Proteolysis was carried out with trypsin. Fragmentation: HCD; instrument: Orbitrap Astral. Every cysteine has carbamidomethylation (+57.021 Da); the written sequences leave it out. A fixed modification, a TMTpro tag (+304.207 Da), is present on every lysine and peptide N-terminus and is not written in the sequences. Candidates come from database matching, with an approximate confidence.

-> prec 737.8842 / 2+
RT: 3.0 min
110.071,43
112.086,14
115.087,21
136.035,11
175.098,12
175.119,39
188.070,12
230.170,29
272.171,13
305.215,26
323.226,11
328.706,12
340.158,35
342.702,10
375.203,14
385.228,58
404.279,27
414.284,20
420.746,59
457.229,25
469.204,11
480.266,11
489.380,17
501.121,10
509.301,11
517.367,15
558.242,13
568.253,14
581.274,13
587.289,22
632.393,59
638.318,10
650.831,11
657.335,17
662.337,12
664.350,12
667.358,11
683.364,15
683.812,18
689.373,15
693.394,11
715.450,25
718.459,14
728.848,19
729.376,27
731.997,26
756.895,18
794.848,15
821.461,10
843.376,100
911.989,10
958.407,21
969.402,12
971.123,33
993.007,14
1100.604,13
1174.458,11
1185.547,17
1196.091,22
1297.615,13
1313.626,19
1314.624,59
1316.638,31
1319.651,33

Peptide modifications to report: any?
Modifications to report: none.

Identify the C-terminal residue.
R = arginine.

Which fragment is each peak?
y1 +R: 175.119
y3 +AE: 375.203
y7: 843.376
y8 +D: 958.407
b1 +V: 404.279
b2 +L: 517.367
b3 +D: 632.393
b5²⁺ +HA: 420.746
b9²⁺: 650.831
a2: 489.380
precursor-NH3²⁺: 729.376
Imm-H: 110.071
Imm-R-NH3: 112.086
intact tag: 305.215

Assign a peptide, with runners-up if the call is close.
{"VLDHAMEAER": "almost certain, 99%"}

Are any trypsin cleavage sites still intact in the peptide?
None present.

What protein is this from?
Spectrin beta chain, non-erythrocytic 2 (SPTBN2, O15020), residues 296 to 305.

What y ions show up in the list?
y1, y3, y7 and y8.